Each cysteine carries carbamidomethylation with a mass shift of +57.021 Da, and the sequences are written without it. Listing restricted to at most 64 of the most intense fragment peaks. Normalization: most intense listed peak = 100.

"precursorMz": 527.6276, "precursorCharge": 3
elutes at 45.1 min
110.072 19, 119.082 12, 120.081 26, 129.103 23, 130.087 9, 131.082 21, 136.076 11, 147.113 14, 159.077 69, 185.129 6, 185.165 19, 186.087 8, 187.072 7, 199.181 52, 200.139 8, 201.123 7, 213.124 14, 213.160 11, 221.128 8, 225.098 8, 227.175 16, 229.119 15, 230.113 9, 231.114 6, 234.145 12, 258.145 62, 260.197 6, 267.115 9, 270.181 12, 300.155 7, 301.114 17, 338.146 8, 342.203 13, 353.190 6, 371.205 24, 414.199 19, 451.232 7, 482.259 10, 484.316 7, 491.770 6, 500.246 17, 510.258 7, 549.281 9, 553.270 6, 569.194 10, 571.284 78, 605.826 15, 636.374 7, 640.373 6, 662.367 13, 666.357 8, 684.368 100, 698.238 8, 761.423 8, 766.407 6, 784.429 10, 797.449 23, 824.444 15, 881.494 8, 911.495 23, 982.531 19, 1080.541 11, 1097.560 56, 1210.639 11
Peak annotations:
y(1)	147.113
y(2)	234.145
y(3)	371.205
y(4)	500.246
y(5)	571.284
y(6)	684.368
y(7)	797.449
y(8)	911.495
y(9)	982.531
y(9)^2	491.770
y(10)	1097.560
y(10)^2	549.281
y(11)^2	605.826
y(12)^2	662.367
b(2)	159.077
b(3)	258.145
b(5)	484.316
y(1)-H2O	129.103
y(1)-NH3	130.087
y(3)-H2O	353.190
y(5)-H2O	553.270
y(6)-H2O	666.357
y(10)-NH3	1080.541
b(8)-H2O	766.407
a(2)	131.082
int. LA	185.129
int. VL-CO	185.165
int. AN	186.087
int. DA	187.072
int. LI-CO	199.181
int. ID-CO	201.123
int. VL	213.160
int. HS	225.098
int. LI	227.175
int. ID	229.119
int. GVL	270.181
int. IDA	300.155
int. DAN	301.114
int. AEH	338.146
int. LID	342.203
int. IDAN	414.199
int. LAEH	451.232
Imm-H	110.072
Matches: {"TGVLIDANILAEHSK": "99%"}
Theoretical neutral mass: 1579.8570 Da | Error: +2.5 ppm | Explained intensity: 81% | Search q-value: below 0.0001 | From protein: DNA polymerase I (polA, A0A6L9JLA7) | Protein positions: 544-558 | Precursor neutral mass: 1579.861 Da

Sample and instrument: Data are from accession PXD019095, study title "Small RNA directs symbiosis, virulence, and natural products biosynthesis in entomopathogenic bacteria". The sample under study is from Photorhabdus laumondii. Proteins were proteolysed with trypsin. Mass spectrometer used: Q Exactive.